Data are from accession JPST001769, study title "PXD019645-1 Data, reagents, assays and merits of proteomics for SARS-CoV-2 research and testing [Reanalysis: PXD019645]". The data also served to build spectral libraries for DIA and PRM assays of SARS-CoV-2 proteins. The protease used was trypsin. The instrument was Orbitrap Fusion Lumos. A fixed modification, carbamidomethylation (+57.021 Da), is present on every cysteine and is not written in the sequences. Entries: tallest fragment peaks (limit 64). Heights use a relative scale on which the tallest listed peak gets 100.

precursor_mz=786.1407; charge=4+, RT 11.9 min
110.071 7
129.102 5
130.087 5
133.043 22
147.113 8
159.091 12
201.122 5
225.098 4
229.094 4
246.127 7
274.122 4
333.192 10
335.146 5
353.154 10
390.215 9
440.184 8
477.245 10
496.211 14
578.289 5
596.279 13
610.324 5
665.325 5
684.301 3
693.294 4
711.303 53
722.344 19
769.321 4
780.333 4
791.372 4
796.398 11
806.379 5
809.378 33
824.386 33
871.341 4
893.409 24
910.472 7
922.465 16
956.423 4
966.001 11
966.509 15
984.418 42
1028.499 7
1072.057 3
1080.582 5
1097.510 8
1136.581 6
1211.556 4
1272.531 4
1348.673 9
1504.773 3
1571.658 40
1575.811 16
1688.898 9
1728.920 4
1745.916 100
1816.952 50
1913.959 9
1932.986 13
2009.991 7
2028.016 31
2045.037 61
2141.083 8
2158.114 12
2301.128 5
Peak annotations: 110.071 (immonium H), 129.102 (y1-H2O), 130.087 (y1-NH3), 133.043 (immonium C(cam)), 147.113 (y1), 159.091 (immonium W), 201.122 (int. LS), 225.098 (int. HS), 229.094 (int. NN), 246.127 (int. IC-CO), 274.122 (int. IC), 333.192 (y2), 335.146 (b3-H2O), 353.154 (b3), 390.215 (y3), 440.184 (b4), 477.245 (y4), 578.289 (y5), 596.279 (b6), 665.325 (y6), 693.294 (b7-H2O), 711.303 (b7), 722.344 (y7), 791.372 (y8-H2O), 796.398 (a8), 806.379 (b8-H2O), 809.378 (y8), 824.386 (b8), 922.465 (y9), 956.423 (a9), 966.001 (y19^2+), 966.509 (y19^2+ isotope), 984.418 (b9), 1097.510 (b10), 1136.581 (y11), 1211.556 (b11), 1348.673 (y13), 1504.773 (y14), 1575.811 (y15), 1688.898 (y16), 1745.916 (y17), 1816.952 (y18), 1913.959 (y19-NH3), 2028.016 (y20-NH3), 2045.037 (y20), 2141.083 (y21-NH3), 2158.114 (y21), 2301.128 (y22-NH3)
Rank 1: SQHSGVDICINNAGLARPDTLLSGSTSGWK - very high
Modifications: only the fixed ones | Formula: C132H213N41O46S | Calculated mass: 3140.5309 Da | Precursor error: +0.9 ppm | Matched intensity: 83% | Cleavages seen: 24 of 29 | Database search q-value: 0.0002 | Measured neutral mass: 3140.534 Da | Residues whose order the peaks leave open: S1-H3, G5-V6, P18-D19, T20-L21